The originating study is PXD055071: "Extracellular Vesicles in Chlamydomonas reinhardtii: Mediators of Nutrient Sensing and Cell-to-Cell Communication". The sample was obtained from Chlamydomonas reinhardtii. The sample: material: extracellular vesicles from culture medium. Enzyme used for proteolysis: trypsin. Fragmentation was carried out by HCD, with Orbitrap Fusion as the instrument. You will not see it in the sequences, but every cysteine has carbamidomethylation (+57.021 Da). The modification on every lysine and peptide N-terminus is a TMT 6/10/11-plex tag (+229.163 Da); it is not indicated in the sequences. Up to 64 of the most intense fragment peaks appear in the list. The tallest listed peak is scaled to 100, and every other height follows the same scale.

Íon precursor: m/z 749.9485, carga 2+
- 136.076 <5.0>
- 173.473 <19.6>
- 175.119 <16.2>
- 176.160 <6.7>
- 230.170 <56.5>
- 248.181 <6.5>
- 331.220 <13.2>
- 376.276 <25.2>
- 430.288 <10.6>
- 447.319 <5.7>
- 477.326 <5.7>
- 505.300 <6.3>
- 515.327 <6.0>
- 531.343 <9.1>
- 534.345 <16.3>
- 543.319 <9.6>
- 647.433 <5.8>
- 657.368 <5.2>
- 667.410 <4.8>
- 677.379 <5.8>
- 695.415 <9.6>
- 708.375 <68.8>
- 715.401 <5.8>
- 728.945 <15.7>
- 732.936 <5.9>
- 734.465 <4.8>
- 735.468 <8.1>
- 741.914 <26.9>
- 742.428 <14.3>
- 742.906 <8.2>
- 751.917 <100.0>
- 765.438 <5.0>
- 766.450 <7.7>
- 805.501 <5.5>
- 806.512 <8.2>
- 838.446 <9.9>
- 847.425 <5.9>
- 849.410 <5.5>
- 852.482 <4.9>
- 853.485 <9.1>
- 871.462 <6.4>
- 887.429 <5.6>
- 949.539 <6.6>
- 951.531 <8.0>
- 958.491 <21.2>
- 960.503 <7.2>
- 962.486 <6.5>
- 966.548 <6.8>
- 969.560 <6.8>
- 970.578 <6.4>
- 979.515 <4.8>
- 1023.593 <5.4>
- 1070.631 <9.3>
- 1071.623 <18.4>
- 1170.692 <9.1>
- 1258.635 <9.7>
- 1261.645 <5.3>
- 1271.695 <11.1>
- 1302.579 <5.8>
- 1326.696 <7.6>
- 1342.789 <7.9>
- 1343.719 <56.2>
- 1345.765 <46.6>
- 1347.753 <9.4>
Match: TVTYASIGTK
Match probability: 0.90
Formula: C62[13C]8H117N13[15N]2O20 | Mass error: +1.1 ppm | Bonds covered: 8 of 9 | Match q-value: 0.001 | Peptide ends: one end was not made by the enzyme
Identified fragments: 376.276 -> y1, 477.326 -> y2, 534.345 -> y3, 647.433 -> y4, 734.465 -> y5, 805.501 -> y6, 331.220 -> b1, 430.288 -> b2, 765.438 -> b5, 951.531 -> y7-17, 136.076 -> imm(Y), 230.170 -> cleaved tag